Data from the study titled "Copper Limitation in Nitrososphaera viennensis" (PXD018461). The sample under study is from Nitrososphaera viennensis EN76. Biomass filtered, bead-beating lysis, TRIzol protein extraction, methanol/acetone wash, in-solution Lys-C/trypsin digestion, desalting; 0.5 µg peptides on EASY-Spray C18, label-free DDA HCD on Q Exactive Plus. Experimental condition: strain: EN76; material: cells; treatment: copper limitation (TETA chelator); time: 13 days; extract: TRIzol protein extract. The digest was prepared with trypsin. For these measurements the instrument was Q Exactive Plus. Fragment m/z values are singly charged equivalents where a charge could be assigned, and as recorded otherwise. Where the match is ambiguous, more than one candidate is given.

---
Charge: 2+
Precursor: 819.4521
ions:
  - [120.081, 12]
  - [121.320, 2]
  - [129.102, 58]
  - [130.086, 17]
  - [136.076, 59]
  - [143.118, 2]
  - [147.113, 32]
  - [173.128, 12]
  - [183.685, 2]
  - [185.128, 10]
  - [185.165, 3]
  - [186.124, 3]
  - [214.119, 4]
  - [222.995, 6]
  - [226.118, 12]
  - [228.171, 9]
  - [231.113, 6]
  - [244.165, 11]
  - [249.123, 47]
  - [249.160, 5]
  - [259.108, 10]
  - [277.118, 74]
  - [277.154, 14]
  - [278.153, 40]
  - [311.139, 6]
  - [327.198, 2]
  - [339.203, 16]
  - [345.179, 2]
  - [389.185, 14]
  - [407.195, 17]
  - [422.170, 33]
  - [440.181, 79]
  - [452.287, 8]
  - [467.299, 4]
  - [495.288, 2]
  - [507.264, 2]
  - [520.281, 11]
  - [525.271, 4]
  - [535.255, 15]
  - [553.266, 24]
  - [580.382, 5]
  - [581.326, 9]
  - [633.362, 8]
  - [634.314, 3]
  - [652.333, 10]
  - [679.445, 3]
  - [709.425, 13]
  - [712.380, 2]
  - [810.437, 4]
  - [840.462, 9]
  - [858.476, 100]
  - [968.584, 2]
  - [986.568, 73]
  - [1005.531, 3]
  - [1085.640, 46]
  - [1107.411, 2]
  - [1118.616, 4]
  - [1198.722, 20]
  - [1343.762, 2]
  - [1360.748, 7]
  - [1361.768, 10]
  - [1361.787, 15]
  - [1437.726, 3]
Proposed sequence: EFYLVKPQIIEMK [firm, 99%]
Monoisotopic mass: 1636.8899 Da
Intensity explained: 89%
Backbone bonds with an ion: 10 of 12
Assignments:
ion	m/z
y7	858.476
b3	440.181
b2	277.118
y8	986.568
immonium Y	136.076
y1-H2O	129.102
a2	249.123
y9	1085.640
y2	278.153
b3-H2O	422.170
y1	147.113
b4	553.266
y10	1198.722
y1-NH3	130.086
y3	407.195
int(PQI)	339.203
b4-H2O	535.255
y11	1361.787
y3-H2O	389.185
int(YL)	277.154
int(PQ)	226.118
immonium F	120.081
y4	520.281
b5	652.333
b2-H2O	259.108
y7-H2O	840.462
int(VK)	228.171
int(PQIIE)	581.326
y5	633.362
int(PQII)	452.287
b11	1360.748
int(FY)	311.139
int(YL-CO)	249.160
int(KPQI)	467.299
b9	1118.616
a4	525.271
b8	1005.531
y11-H2O	1343.762